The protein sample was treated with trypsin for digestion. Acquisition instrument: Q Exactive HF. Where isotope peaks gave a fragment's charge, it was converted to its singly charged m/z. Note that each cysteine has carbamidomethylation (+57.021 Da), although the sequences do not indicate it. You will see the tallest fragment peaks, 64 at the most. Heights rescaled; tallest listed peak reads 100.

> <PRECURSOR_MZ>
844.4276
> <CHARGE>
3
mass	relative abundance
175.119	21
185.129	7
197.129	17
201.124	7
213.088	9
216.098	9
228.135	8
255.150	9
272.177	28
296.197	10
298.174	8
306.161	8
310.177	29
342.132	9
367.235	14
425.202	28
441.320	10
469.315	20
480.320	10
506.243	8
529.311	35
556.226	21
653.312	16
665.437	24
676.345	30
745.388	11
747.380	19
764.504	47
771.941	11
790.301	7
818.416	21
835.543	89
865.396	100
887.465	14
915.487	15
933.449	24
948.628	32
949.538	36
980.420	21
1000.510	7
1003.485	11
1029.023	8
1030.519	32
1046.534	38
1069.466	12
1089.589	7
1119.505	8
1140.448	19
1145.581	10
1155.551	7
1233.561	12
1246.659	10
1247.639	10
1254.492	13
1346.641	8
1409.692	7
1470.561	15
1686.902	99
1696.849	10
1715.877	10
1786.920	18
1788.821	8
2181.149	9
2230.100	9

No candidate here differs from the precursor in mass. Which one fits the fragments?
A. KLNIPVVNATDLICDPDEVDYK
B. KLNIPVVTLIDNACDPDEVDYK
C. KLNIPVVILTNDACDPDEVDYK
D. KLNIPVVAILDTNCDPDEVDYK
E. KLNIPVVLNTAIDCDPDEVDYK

KLNIPVVAILDTNCDPDEVDYK, candidate D.

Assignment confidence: 0.99
Ion assignments: y2 +YK = 310.177; y3 +D = 425.202; y5 +EV = 653.312; y7 +PD = 865.396; y8 +D = 980.420; y9 +C = 1140.448; y10 +N = 1254.492; y12 +DT = 1470.561; b4 = 469.315; b6 +PV = 665.437; b7 +V = 764.504; b8 +A = 835.543; b9 +I = 948.628; a4 = 441.320; PVV internal = 296.197; PDE internal = 342.132; PVVA internal = 367.235; PVVAI internal = 480.320; PDEVD internal = 556.226